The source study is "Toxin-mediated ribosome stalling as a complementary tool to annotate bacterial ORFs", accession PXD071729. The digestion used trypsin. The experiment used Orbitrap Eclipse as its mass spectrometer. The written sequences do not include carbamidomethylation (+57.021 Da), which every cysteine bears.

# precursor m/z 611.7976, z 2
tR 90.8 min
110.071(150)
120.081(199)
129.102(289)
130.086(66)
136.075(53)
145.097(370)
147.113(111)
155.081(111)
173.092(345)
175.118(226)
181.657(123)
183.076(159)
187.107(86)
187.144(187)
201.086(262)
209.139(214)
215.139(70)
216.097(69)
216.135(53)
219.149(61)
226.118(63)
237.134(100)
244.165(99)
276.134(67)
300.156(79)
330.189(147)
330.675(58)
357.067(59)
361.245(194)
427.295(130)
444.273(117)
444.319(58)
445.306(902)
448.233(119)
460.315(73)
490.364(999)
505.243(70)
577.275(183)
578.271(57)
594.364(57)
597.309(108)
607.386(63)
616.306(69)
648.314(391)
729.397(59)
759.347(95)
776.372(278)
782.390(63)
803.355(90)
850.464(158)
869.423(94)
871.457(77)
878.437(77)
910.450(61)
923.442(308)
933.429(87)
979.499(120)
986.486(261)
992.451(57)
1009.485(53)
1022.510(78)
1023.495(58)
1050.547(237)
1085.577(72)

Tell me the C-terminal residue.
Arginine, R.

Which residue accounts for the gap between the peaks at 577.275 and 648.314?
The gap is 71.039, which matches alanine (A), residue mass 71.037.

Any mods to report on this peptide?
Modifications to report: none.

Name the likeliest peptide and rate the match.
EAVFQAEAAMR
Chance of being right: 0.99
Runners-up: none found

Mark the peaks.
y1 175.118
y4 448.233
y5 577.275
y6 648.314
y7 776.372
y8 923.442
y9 1022.510
b2 201.086
b3 300.156
y7-NH3 759.347
b2-H2O 183.076
a2 173.092
imm. F 120.081
Apparently also in the isolation window: TAAENEFVTLK, 2+, precursor 611.82. Ions: y1 147.113, y3 361.245, y4 460.315, y5 607.386, y7 850.464, y9 1050.547